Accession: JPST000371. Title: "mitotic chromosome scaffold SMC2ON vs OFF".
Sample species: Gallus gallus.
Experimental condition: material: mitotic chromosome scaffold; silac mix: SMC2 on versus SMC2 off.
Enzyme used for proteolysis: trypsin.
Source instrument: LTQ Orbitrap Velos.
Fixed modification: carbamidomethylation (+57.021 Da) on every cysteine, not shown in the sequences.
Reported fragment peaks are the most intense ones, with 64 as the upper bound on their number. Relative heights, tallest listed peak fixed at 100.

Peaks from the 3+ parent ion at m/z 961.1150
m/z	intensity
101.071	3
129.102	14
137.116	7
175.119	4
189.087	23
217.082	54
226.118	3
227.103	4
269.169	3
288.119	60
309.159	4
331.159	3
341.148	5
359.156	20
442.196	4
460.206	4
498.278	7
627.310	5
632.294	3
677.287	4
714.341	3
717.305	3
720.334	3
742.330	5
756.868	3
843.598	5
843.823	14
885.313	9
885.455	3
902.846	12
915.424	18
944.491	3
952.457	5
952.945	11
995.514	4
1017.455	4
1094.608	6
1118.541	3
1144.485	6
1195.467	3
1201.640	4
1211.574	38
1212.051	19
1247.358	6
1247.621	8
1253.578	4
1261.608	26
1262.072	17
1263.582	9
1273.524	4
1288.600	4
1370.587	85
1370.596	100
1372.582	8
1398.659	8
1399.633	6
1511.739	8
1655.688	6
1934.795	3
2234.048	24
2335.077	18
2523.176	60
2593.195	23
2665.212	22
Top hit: SEAATSTSLQDK(+8)GNLPENDNSSETQNK(+8)
P(correct): 0.99
Mods: a heavy SILAC label on K12 and a heavy SILAC label on K27
Calculated mass: 2880.3192 Da
Error: +1.4 ppm
Backbone bonds with an ion: 16 of 26
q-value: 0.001
Protein: Marker of proliferation Ki-67 (MKI67, A0A8V0XI12)
Location: 2418-2444
Protein's organism: Gallus gallus
Order not shown by the fragments: S1-E2, S8-L9, Q10-N14, N18-D19, N20-S21, T24-Q25, N26-K27
Fragment assignments: y2 at 269.169, y4 at 498.278, y5 at 627.310, y6 at 714.341, y8 at 915.424, y10 at 1144.485, y11 at 1273.524, y12 at 1370.587, y13 2+ at 742.330, y18 2+ at 1017.455, y20 at 2234.048, y21 at 2335.077, y22 2+ at 1211.574, y23 at 2523.176, y23 2+ at 1262.072, y25 at 2665.212, b2 at 217.082, b3 at 288.119, b4 at 359.156, b5 at 460.206, b14 at 1398.659, b15 at 1511.739, y1-H2O at 137.116, y12-NH3 2+ at 677.287, y23-NH3 2+ at 1253.578, y24-H2O 2+ at 1288.600, b4-H2O at 341.148, b5-H2O at 442.196, b8-H2O at 717.305, a2 at 189.087, a4 at 331.159, int PE at 227.103, Q immonium at 101.071